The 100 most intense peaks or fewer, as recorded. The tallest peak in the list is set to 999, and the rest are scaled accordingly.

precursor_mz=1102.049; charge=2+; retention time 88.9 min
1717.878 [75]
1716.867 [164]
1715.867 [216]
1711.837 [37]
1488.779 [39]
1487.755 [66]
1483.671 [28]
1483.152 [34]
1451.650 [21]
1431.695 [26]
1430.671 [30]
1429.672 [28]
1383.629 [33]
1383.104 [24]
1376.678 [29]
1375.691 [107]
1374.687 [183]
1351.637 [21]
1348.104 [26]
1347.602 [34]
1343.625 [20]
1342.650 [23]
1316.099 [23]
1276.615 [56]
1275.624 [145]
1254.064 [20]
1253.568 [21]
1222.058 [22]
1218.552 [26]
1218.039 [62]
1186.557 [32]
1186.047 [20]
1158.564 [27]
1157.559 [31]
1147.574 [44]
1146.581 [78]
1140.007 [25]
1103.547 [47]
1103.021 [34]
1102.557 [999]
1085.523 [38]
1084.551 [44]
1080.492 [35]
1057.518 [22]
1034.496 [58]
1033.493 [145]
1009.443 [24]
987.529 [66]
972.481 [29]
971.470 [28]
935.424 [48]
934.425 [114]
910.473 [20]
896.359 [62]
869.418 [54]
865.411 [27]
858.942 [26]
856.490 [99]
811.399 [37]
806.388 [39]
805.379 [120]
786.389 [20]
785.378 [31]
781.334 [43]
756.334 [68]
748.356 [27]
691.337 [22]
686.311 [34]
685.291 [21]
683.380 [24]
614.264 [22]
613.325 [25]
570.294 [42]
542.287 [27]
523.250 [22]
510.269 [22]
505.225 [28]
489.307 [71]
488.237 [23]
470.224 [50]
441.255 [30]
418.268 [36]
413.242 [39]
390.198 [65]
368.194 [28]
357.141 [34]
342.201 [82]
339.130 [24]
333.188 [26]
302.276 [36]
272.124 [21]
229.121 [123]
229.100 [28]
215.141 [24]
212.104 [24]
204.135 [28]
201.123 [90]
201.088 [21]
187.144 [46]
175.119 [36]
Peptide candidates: {"TLDGTPMIVEIVEGGGATESAR": "99%"}
Modifications: none
Chemical formula: C92H155N25O35S
Theoretical neutral mass: 2202.0838 Da
Bonds covered: 13 of 21
Protein's organism: Ectocarpus siliculosus
Measured neutral mass: 2202.083 Da
Residues the ladder does not order: T1-L2, D3-T5, P6-M7, G16-E19, S20-A21
Interpreted peaks: y1+ at 175.119; a2+ at 187.144; b2+ at 215.141; y3+ at 333.188; internal IVE at 342.201; internal PMIV at 441.255; b5-H2O+ at 470.224; b5+ at 488.237; internal PMIVE at 570.294; internal PMIVEI at 683.380; y7+ at 691.337; y8+ at 748.356; y9+ at 805.379; y9+ isotope at 806.388; b8-H2O+ at 811.399; b9-H2O+ at 910.473; y10+ at 934.425; y10+ isotope at 935.424; y11+ at 1033.493; y11+ isotope at 1034.496; b10+ at 1057.518; y12+ at 1146.581; y13+ at 1275.624; y14+ at 1374.687; y14+ isotope at 1375.691; y15+ at 1487.755; y17+ at 1715.867; y17+ isotope at 1716.867; y17+ 2nd isotope at 1717.878

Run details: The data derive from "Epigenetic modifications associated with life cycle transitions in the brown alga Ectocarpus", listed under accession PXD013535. Sample organism: Ectocarpus siliculosus. Recorded for this sample: strain: Ec32; material: histones from isolated nuclei; extract: acid-extracted histones, SDS-PAGE gel band, protease digest. Proteolytic enzyme: trypsin. MS2 spectra: HCD, acquired on Q Exactive HF-X.